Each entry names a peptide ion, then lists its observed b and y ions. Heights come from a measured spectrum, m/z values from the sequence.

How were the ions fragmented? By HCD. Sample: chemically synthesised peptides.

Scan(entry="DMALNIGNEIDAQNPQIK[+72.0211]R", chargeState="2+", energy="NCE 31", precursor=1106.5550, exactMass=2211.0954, mzs=np.array([713.430,318.112,827.473,1554.787,658.323,247.075,1141.596,175.119,375.235,1026.569,1254.680,545.239,431.196,955.532,488.319,1383.723,958.430,1781.914,1667.871,1497.766,829.387,616.378,749.386,983.521,834.439,1049.042,1186.541,1071.514,1499.679,571.302,715.344,948.003]), intensities=np.array([100,92,59,58,49,44,43,43,43,41,33,29,28,24,14,11,10,10,7,6,3,3,3,2,2,2,2,2,1,1,1,1]), annotation=["y5","b3","y6","y13","b6","b2","y9","y1","y2","y8","y10","b5","b4","y7","y3","y11","b9","y15","y14","y12","b8","y4","y12^2","y17^2","y14^2","y18^2","b11","b10","b14","y9^2","b7","y16^2"])

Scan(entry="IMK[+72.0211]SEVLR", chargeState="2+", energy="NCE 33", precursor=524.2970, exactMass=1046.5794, mzs=np.array([803.462,603.346,934.503,175.119,467.755,516.314,402.235,387.271,445.248,245.132,288.203,532.280,760.391]), intensities=np.array([100,63,35,11,11,9,7,6,6,5,4,3,1]), annotation=["y6","y5","y7","y1","y7^2","y4","y6^2","y3","b3","b2","y2","b4","b6"])

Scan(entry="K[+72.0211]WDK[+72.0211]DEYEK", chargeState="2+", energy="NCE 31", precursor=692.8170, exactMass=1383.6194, mzs=np.array([998.431,147.113,883.404,387.203,683.288,1184.511,276.155,568.261,439.219,502.230,817.373,619.764,592.759,946.415,1238.521]), intensities=np.array([100,44,36,29,27,26,25,23,21,17,7,5,2,1,1]), annotation=["y7","y1","y6","b2","y5","y8","y2","y4","y3","b3","b5","b8^2","y8^2","b6","b8"])

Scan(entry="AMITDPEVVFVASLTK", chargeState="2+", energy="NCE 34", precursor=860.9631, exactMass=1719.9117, mzs=np.array([203.085,1189.683,765.451,864.519,519.314,1405.757,316.169,448.277,618.382,963.587,1304.710,1092.630,248.160,147.113,417.217,595.345,532.244,361.245,1518.841]), intensities=np.array([100,72,34,30,25,24,18,18,16,16,16,14,12,9,9,8,6,5,4]), annotation=["b2","y11","y7","y8","y5","y13","b3","y4","y6","y9","y12","y10","y2","y1","b4","y11^2","b5","y3","y14"])

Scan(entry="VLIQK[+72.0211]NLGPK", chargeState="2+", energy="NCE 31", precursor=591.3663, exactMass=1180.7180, mzs=np.array([213.160,969.573,856.489,728.430,485.290,301.187,528.314,428.748,244.166,147.113,414.271,326.244,1082.657,541.832,768.461,454.302,364.719,938.567,654.419,518.313,881.545]), intensities=np.array([100,81,78,52,29,25,23,15,14,11,11,7,6,5,2,2,1,1,1,1,1]), annotation=["b2","y8","y7","y6","y8^2","y3","y5","y7^2","y2","y1","y4","b3","y9","y9^2","b6","b4","y6^2","b8","b5","b9^2","b7"])

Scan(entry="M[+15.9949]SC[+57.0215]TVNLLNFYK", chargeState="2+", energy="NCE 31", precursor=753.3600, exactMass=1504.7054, mzs=np.array([235.075,571.287,911.499,310.176,457.245,147.113,684.372,1010.567,1111.615,797.456,822.348,679.842,496.153]), intensities=np.array([100,89,74,69,62,60,58,46,35,33,3,2,2]), annotation=["b2","y4","y7","y2","y3","y1","y5","y8","y9","y6","b7","y11^2","b4"])

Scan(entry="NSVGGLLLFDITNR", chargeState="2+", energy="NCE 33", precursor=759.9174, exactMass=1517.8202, mzs=np.array([1218.684,878.473,991.557,765.389,503.294,202.082,1161.663,301.151,618.321,175.119,1317.753,390.210,1104.641,289.162,528.278,358.172,641.362,415.194,1230.673,659.380]), intensities=np.array([100,60,56,50,39,27,25,20,18,12,12,11,11,5,3,2,2,1,1,1]), annotation=["y11","y7","y8","y6","y4","b2","y10","b3","y5","y1","y12","y3","y9","y2","b6","b4","b7","b5","b12","y12^2"])

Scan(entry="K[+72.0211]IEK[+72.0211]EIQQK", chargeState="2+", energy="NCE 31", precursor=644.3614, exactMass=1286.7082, mzs=np.array([974.515,314.207,443.250,147.113,516.314,845.473,1087.599,403.230,275.171,772.409,643.366,1013.551,487.761,571.309,323.182,544.303,885.493,1141.610]), intensities=np.array([100,36,36,35,24,24,22,20,19,12,9,6,5,4,4,2,1,1]), annotation=["y7","b2","b3","y1","y4","y6","y8","y3","y2","b5","b4","b7","y7^2","b8^2","y5^2","y8^2","b6","b8"])

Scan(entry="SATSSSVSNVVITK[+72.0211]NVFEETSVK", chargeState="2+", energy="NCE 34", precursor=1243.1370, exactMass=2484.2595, mzs=np.array([1353.690,839.415,434.261,1052.526,920.432,1466.774,1565.842,147.113,938.483,692.346,1252.642,260.124,159.076]), intensities=np.array([100,71,67,63,53,48,40,39,29,25,23,22,15]), annotation=["y11","y7","y4","y9","b10","y12","y13","y1","y8","y6","y10","b3","b2"])

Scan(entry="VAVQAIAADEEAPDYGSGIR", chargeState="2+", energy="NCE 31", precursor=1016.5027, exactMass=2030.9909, mzs=np.array([864.421,935.458,469.277,1379.607,175.119,1193.543,171.113,1450.645,582.361,398.240,1064.501,653.398,489.278,1634.766,1308.570,270.181,652.341,1563.729,724.435,1744.802,690.307,968.505,931.450,839.462]), intensities=np.array([100,83,61,44,34,31,30,30,23,21,21,21,19,18,15,13,11,9,8,6,5,3,2,2]), annotation=["y8","y9","b5","y13","y1","y11","b2","y14","b6","b4","y10","b7","y5","y16","y12","b3","y6","y15","b8","b18","y13^2","b10","y18^2","b9"])

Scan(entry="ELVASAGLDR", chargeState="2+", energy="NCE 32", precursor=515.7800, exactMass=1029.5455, mzs=np.array([689.358,618.321,243.134,788.426,175.119,460.251,531.289,403.230,342.202,345.182,290.146,500.271,413.239,901.510,309.664,266.148,571.309,856.441]), intensities=np.array([100,77,65,48,36,31,28,10,10,8,5,3,3,2,1,1,1,1]), annotation=["y7","y6","b2","y8","y1","y4","y5","y3","b3","y7^2","y2","b5","b4","y9","y6^2","y5^2","b6","b9"])

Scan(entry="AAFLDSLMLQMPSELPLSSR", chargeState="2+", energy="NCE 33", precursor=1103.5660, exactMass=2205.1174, mzs=np.array([985.531,1116.572,1488.755,1244.630,559.320,1357.714,175.119,1601.839,605.293,672.404,403.234,349.183,849.417,290.150,262.151,143.081]), intensities=np.array([100,54,49,46,41,40,32,13,11,11,11,10,10,9,8,7]), annotation=["y9","y10","y13","y11","y5","y12","y1","y14","b6","y6","b4","y3","b8","b3","y2","b2"])